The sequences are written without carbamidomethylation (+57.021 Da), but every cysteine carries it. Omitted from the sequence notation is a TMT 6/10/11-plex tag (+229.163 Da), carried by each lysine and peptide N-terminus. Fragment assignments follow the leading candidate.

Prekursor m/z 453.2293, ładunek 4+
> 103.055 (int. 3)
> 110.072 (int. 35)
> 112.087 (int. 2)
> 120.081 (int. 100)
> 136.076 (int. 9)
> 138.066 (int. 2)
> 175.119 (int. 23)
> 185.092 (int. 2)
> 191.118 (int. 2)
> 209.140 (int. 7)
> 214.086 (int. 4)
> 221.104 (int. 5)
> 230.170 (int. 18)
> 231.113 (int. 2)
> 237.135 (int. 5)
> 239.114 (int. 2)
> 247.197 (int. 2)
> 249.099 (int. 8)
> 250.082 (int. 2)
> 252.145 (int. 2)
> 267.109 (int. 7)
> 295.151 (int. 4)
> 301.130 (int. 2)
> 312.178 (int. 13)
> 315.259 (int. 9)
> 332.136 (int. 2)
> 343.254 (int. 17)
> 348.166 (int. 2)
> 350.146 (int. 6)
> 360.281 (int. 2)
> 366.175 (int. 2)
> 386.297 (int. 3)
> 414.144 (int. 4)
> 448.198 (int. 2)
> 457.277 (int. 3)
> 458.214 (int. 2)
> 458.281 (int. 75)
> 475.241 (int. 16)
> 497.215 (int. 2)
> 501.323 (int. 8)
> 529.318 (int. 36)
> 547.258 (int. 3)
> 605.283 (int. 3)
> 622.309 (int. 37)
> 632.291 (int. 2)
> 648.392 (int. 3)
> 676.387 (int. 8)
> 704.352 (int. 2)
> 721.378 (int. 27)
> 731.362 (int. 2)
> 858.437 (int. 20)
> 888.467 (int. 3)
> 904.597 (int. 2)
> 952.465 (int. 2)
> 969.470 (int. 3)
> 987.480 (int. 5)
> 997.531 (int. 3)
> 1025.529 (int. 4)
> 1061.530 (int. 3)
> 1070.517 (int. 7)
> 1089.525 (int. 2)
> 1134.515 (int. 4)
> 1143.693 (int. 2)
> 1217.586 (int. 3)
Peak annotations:
y1: 175.119
y2: 312.178
y3: 475.241
y4: 622.309
y5: 721.378
y6: 858.437
y7: 987.480
y8: 1134.515
b1: 343.254
b2: 458.281
b3: 529.318
b4: 676.387
b6: 952.465
b7: 1089.525
y2-NH3: 295.151
y3-NH3: 458.214
y4-NH3: 605.283
y5-NH3: 704.352
y7-H2O: 969.470
y8-CH4SO: 1070.517
y9-CH4SO: 1217.586
y9-H2O²⁺: 632.291
b6-CH4SO: 888.467
b7-CH4SO: 1025.529
a1: 315.259
a3: 501.323
a4: 648.392
a7: 1061.530
int HV-CO: 209.140
int HV: 237.135
int EH-CO: 239.114
int EH-H2O: 249.099
int EH: 267.109
int YH: 301.130
int EHV-H2O: 348.166
int EHV: 366.175
int M(+15.99)EH: 414.144
int FYH: 448.198
imm H: 110.072
imm R-NH3: 112.087
imm F: 120.081
imm Y: 136.076
cleaved tag: 230.170
Call: IDAFM(+15.99)EHVFYHR
P(correct): 0.99
Other contenders: none
Chemical formula: C81[13C]4H121N20[15N]O21S
Monoisotopic mass: 1808.8871 Da
Error: +0.5 ppm
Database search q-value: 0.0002
Observed mass: 1808.888 Da

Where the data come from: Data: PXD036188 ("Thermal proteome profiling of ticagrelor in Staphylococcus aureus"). The sample under study is from Staphylococcus aureus. enzyme=trypsin. The measurements were made on Q Exactive.